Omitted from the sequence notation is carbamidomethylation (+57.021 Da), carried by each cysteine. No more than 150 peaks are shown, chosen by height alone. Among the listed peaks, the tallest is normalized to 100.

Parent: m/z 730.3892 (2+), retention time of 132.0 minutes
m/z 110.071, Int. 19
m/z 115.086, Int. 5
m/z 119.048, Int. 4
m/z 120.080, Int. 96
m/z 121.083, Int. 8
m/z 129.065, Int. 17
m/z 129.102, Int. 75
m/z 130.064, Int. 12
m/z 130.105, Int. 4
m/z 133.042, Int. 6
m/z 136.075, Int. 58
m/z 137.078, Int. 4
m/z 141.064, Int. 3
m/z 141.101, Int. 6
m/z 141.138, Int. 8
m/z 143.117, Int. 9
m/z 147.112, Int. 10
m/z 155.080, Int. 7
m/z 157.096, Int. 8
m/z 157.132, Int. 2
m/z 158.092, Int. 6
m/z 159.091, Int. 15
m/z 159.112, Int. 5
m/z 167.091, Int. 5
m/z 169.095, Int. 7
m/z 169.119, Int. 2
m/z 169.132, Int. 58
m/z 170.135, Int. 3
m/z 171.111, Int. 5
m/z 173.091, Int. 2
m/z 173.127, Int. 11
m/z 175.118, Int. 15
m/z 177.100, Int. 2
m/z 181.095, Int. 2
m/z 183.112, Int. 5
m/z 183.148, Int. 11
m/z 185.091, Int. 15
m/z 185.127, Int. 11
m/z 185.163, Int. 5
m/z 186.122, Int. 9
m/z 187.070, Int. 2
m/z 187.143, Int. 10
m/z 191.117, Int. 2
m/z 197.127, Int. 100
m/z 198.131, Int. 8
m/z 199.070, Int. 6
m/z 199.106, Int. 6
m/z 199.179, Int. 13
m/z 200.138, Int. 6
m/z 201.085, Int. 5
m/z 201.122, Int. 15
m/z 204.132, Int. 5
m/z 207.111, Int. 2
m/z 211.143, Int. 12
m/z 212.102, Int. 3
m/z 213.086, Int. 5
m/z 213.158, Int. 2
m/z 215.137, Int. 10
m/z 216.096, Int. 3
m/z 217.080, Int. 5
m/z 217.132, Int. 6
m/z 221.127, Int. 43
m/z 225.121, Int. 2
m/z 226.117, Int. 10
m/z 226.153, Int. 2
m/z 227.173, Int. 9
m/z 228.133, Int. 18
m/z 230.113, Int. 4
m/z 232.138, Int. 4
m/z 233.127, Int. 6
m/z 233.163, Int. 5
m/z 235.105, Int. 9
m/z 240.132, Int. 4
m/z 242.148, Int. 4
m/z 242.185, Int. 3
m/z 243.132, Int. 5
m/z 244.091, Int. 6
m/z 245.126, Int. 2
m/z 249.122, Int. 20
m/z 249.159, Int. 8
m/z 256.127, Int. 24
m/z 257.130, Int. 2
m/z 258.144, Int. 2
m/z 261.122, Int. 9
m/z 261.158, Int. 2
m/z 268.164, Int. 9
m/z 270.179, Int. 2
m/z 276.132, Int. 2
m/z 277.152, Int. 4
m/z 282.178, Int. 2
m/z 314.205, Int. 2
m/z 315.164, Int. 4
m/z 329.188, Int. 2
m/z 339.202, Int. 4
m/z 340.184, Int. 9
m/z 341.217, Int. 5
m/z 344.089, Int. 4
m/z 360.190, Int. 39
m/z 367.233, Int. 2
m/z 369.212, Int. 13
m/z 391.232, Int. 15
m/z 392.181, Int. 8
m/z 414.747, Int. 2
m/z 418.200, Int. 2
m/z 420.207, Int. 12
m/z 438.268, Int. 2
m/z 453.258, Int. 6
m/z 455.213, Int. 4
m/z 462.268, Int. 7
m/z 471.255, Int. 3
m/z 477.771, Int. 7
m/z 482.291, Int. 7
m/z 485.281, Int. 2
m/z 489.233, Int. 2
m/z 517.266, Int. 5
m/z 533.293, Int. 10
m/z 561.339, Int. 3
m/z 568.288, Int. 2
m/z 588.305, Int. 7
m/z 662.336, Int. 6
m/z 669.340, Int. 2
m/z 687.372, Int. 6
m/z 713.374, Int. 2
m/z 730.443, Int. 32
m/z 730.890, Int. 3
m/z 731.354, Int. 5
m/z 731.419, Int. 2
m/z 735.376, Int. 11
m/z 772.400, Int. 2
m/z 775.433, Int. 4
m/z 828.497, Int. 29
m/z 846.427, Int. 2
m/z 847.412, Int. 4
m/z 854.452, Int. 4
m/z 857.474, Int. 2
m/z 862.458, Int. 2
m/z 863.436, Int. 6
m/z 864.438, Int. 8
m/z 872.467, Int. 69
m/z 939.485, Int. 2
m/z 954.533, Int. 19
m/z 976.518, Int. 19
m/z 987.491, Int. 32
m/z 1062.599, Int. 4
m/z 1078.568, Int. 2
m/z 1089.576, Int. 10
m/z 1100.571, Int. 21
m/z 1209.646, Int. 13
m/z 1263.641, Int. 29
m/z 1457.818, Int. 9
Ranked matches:
  (+26)-VAYLDPLELSEGK | 0.85
Mods: an acetaldehyde adduct on the N-terminus | Precursor mass error: +2.2 ppm | Matched intensity: 38% | Cleavages seen: 9 of 12 | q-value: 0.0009 | From protein: Basal cell adhesion molecule (BCAM, P50895) | Protein positions: 358-370 | Order not shown by the fragments: V1-A2, P6-L7, S10-E11
Marked peaks:
* 147.11 = y1
* 204.13 = y2
* 420.21 = y4
* 533.29 = y5
* 662.34 = y6
* 872.47 = y8
* 987.49 = y9
* 1100.57 = y10
* 1263.64 = y11
* 197.13 = b2
* 360.19 = b3
* 588.31 = b5
* 129.10 = y1-H2O
* 186.12 = y2-H2O
* 315.16 = y3-H2O
* 854.45 = y8-H2O
* 169.13 = a2
* 340.18 = internal PLE
* 392.18 = internal YLD
* 455.21 = internal DPLE
* 489.23 = internal YLDP
* 669.34 = internal PLELSE
* 136.08 = immonium Y
* 130.11 = y1-H2O iso1
* 137.08 = immonium Y iso1
* 170.14 = a2 iso1
* 198.13 = b2 iso1

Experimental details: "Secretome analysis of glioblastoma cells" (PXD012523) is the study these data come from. The sample was taken from Homo sapiens. Experimental condition: strain: LN308 glioblastoma cell line; material: conditioned medium (secretome); medium: serum-free DMEM; extract: ethanol-precipitated proteins, tryptic digest. Protein digestion was performed with trypsin. Acquired on Q Exactive.